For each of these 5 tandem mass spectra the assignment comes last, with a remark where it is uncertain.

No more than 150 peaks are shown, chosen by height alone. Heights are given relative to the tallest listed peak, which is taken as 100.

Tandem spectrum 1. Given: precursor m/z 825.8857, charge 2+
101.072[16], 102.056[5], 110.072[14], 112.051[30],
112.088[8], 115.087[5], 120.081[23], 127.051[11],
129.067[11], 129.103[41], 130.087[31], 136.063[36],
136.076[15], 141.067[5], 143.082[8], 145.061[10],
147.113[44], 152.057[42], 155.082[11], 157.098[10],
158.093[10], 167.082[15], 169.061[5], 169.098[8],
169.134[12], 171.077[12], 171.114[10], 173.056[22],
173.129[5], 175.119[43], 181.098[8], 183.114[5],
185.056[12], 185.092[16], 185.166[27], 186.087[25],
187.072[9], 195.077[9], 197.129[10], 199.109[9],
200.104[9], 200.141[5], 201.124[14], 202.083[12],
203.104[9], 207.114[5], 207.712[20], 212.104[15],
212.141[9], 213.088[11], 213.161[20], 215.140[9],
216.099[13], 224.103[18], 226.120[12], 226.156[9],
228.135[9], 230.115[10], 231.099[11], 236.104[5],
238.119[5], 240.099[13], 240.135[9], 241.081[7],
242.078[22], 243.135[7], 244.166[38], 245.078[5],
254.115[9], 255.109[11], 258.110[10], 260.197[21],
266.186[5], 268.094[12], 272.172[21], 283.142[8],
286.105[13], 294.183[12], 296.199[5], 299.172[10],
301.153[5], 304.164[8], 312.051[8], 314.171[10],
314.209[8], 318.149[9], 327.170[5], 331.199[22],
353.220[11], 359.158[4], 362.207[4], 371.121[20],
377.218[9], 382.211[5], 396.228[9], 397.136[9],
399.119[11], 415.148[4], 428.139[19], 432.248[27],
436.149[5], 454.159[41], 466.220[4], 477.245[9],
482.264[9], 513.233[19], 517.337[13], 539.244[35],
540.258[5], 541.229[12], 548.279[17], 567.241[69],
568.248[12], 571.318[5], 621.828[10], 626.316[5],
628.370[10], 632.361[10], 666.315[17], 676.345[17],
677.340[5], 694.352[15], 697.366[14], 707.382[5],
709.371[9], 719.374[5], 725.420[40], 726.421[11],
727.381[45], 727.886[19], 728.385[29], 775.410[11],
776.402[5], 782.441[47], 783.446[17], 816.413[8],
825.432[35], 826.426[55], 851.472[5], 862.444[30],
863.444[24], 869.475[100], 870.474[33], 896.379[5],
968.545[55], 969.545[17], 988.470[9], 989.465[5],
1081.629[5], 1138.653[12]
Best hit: TS[+79.9663]DEGLVSGPPVTSPK
Reliability: 75%
Also possible: T[+79.9663]SDEGLVSGPPVTSPK (prob. 25%)
Too few site-determining ions to place the modification firmly.
Species: Neurospora crassa
Peak assignments under the best match:
102.056	imm. E
129.103	y1-H2O
130.087	y1-NH3
147.113	y1
171.077	b2-H3PO4
226.156	y2-H2O
244.166	y2
286.105	b3-H3PO4
294.183	PPV internal
314.171	y3-NH3
331.199	y3
415.148	b4-H3PO4
432.248	y4
482.264	PPVTS internal
628.370	y6
725.420	y7
726.421	y7 isotope
782.441	y8
783.446	y8 isotope
851.472	y9-H2O
869.475	y9
870.474	y9 isotope
968.545	y10
969.545	y10 isotope
1081.629	y11
1138.653	y12

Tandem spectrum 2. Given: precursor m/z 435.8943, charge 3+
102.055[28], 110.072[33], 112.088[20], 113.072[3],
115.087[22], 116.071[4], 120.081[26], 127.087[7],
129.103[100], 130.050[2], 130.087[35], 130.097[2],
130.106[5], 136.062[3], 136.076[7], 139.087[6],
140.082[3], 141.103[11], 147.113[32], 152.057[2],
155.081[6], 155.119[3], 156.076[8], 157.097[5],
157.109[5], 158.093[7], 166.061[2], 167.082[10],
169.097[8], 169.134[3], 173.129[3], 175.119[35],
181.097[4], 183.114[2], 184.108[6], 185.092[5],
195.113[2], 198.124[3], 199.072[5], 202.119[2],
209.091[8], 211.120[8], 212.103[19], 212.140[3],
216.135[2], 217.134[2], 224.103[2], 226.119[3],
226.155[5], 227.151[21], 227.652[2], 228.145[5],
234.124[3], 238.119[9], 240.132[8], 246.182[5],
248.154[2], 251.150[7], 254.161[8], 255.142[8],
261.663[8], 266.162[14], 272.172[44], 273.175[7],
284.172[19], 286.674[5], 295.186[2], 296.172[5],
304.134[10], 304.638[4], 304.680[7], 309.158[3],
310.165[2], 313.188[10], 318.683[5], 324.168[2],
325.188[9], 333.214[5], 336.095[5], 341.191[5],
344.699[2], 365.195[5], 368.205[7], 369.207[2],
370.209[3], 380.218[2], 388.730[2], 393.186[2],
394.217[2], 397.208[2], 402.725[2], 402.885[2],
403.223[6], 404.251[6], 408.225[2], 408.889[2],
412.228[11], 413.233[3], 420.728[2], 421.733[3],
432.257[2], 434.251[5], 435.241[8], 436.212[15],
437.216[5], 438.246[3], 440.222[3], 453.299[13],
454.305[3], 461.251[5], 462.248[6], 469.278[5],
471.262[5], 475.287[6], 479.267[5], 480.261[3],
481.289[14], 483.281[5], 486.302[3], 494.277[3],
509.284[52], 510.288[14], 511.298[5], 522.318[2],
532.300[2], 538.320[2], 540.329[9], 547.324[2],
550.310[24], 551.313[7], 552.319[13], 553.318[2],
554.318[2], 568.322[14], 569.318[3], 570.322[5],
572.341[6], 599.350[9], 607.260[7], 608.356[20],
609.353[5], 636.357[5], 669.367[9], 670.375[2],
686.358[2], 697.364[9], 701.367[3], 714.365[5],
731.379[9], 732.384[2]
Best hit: NKRPAS[+79.9663]PAASVK
Reliability: 99%
Modified residues: phosphorylation on S6
Chemical formula: C52H93N18O19P
Mass error: +0.7 ppm
Cleavages seen: 7 of 11
Species: Neurospora crassa
Peak assignments:
112.088	imm. R-NH3
113.072	b2-H2O++
129.103	y1-H2O
130.087	y1-NH3
147.113	y1
226.119	b2-NH3
246.182	y2
284.172	b5++
286.674	y6++
318.683	b6-H3PO4++
333.214	y3
402.725	b8-H3PO4++
404.251	y4
438.246	b9-H3PO4++
475.287	y5
483.281	y10-H3PO4++
547.324	y11-H3PO4++
550.310	b5-NH3
551.313	b5-NH3 isotope
572.341	y6
636.357	b6-H3PO4

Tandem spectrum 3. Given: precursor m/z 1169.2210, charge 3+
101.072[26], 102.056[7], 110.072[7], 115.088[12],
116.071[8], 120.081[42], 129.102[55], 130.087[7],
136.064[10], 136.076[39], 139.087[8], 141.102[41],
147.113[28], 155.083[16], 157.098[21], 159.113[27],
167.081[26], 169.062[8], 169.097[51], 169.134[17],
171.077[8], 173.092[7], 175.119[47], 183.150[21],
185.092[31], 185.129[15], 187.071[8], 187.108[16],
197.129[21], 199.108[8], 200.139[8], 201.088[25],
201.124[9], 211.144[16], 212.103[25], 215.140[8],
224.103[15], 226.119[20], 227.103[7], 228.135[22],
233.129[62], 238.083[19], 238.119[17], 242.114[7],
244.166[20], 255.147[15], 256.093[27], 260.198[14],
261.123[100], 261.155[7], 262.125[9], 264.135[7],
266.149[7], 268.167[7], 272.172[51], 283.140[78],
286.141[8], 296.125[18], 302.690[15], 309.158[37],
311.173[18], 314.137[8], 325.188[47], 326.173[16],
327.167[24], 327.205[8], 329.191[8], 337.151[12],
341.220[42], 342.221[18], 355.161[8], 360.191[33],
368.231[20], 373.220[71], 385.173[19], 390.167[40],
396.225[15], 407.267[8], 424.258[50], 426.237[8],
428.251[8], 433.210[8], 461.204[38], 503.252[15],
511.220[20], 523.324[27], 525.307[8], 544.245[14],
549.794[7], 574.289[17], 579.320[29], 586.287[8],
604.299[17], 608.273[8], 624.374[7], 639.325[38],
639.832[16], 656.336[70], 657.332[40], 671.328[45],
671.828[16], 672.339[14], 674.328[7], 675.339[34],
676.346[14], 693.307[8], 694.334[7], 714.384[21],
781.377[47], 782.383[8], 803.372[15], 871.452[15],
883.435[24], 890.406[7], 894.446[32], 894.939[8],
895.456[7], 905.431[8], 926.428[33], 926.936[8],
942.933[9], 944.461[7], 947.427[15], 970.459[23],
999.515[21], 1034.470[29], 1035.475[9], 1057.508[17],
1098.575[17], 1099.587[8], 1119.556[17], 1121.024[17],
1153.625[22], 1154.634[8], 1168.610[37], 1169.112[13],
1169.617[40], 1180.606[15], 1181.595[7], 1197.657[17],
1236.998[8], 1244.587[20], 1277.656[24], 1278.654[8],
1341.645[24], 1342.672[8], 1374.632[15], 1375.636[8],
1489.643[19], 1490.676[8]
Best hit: APYEITPVQVVPYVPSEAGS[+79.9663]PPLSGSM[+15.9949]PADTPR
Reliability: 75%
Also possible: APYEITPVQVVPYVPS[+79.9663]EAGSPPLSGSM[+15.9949]PADTPR (prob. 20%)
Too few site-determining ions to place the modification firmly.
Species: Neurospora crassa
Peak assignments under the best match:
101.072	imm. Q
102.056	imm. E
136.076	imm. Y
141.102	a2
169.097	b2
175.119	y1
255.147	y2-NH3
272.172	y2
296.125	PSE-H2O internal
314.137	PSE internal
325.188	PVQ internal
327.205	VQV internal
360.191	VPY internal
373.220	y3
385.173	PSEA internal
390.167	PYE internal
424.258	PVQV internal
426.237	TPVQ internal
433.210	a4
461.204	b4
503.252	PYEI internal
523.324	PVQVV internal
574.289	b5
604.299	PYEIT internal
639.325	y13-CH4SO++
639.832	y13-CH4SO++ isotope
656.336	y6
671.328	y13++
671.828	y13++ isotope
675.339	b6
676.346	b6 isotope
803.372	y7
871.452	b8
890.406	y8
926.428	y19-H3PO4++
926.936	y19-H3PO4++ isotope
947.427	y9
970.459	y10-CH4SO
999.515	b9
1057.508	y21-H3PO4++
1098.575	b10
1099.587	b10 isotope
1197.657	b11
1244.587	y12
1277.656	y13-CH4SO
1278.654	y13-CH4SO isotope
1341.645	y13

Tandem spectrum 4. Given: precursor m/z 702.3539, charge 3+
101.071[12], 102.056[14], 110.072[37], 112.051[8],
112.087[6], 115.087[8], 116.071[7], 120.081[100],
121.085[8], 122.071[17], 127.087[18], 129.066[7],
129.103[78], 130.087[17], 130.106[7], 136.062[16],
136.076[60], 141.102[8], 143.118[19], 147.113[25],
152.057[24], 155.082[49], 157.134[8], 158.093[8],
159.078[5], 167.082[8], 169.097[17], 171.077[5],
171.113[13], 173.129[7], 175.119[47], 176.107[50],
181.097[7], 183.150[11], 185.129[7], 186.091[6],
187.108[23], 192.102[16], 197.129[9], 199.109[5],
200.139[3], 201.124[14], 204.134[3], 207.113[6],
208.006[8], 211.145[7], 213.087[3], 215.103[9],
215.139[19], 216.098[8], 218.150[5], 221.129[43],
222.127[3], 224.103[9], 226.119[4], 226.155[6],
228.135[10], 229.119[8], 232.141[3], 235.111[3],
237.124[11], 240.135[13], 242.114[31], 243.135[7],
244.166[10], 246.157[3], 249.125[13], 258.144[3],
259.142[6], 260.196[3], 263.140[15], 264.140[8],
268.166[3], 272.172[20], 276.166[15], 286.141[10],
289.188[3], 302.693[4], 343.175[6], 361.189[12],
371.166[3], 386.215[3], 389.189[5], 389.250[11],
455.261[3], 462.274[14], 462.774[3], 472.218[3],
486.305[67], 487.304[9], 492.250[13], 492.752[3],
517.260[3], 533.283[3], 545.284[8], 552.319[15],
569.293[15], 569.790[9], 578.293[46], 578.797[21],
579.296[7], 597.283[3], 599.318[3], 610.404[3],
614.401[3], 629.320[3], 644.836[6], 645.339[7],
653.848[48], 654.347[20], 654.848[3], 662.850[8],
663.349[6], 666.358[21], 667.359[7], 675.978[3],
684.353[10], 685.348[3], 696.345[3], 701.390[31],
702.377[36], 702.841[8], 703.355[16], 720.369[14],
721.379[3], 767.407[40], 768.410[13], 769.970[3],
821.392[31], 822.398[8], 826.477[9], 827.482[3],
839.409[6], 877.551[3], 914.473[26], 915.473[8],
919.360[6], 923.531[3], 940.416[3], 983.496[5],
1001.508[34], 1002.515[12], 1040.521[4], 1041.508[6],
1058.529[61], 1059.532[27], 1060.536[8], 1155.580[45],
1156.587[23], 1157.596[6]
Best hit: SFTRLDPPST[+79.9663]PPDITRPK
Reliability: 90%
Modified residues: phosphorylation on T10
Chemical formula: C90H146N25O31P
Mass error: +2.1 ppm
Cleavages seen: 9 of 17
Species: Neurospora crassa
Peak assignments:
112.087	imm. R-NH3
120.081	imm. F
121.085	imm. F isotope
129.103	y1-H2O
130.087	y1-NH3
130.106	y1-H2O isotope
147.113	y1
207.113	a2
226.155	y2-H2O
235.111	b2
244.166	y2
462.274	y8++
462.774	y8++ isotope
614.401	y5
696.345	p-H2O+++
720.369	b6
721.379	b6 isotope
826.477	y7
827.482	y7 isotope
914.473	b8
915.473	b8 isotope
923.531	y8
983.496	b9-H2O
1001.508	b9
1002.515	b9 isotope

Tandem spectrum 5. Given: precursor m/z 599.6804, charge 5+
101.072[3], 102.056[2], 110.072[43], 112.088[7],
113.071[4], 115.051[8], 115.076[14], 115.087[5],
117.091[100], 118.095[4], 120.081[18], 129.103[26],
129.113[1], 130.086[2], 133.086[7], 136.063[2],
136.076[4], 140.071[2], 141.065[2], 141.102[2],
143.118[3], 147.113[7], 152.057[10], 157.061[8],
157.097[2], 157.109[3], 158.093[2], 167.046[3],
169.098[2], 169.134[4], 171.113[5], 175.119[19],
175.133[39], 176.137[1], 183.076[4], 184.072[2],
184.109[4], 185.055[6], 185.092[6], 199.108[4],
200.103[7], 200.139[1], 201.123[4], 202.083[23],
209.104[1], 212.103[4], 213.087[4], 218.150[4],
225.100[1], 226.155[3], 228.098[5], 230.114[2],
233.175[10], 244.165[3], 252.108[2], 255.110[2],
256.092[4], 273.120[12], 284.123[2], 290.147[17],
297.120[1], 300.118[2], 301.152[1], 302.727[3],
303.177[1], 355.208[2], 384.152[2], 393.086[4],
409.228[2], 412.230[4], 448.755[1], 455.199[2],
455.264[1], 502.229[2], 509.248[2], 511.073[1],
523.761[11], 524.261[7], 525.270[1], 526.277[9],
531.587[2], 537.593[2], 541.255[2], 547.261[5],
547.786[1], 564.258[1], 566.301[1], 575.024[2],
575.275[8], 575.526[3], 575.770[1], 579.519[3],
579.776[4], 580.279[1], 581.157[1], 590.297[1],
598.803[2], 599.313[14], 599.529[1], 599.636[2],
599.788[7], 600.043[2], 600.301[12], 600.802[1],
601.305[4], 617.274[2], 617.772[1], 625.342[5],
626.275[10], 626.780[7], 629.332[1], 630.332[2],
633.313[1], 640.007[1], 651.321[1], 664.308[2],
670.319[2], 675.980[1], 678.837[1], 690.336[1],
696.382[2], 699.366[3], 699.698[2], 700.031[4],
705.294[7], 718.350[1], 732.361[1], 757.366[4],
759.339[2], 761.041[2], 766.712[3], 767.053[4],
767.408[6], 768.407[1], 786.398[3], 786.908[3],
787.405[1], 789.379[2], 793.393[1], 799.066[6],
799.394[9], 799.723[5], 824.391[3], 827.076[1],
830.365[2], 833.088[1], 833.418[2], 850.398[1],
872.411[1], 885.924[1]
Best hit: SNAQTPSDLRGES[+79.9663]PSRHPTEAAVNGHAK
Reliability: 50%
Also possible: SNAQTPS[+79.9663]DLRGESPSRHPTEAAVNGHAK (prob. 15%); SNAQT[+79.9663]PSDLRGESPSRHPTEAAVNGHAK (prob. 15%)
Too few site-determining ions to place the modification firmly.
Species: Neurospora crassa
Peak assignments under the best match:
101.072	imm. Q
102.056	imm. E
110.072	imm. H
112.088	imm. R-NH3
129.103	y1-H2O
129.113	imm. R
130.086	y1-NH3
147.113	y1
184.072	b2-H2O
185.055	b2-NH3
200.139	y2-H2O
201.123	y2-NH3
202.083	b2
218.150	y2
255.110	b3-H2O
256.092	b3-NH3
273.120	b3
300.118	PSD internal
301.152	AQT internal
355.208	y3
384.152	b4-NH3
412.230	y4
502.229	b5
509.248	y5-NH3
526.277	y5
547.786	y11++
625.342	y6
696.382	y7
767.408	y8
768.407	y8 isotope
786.398	y15++

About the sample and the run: This one is from Neurospora crassa. Digestion protease: trypsin. Analysis was carried out on Q Exactive.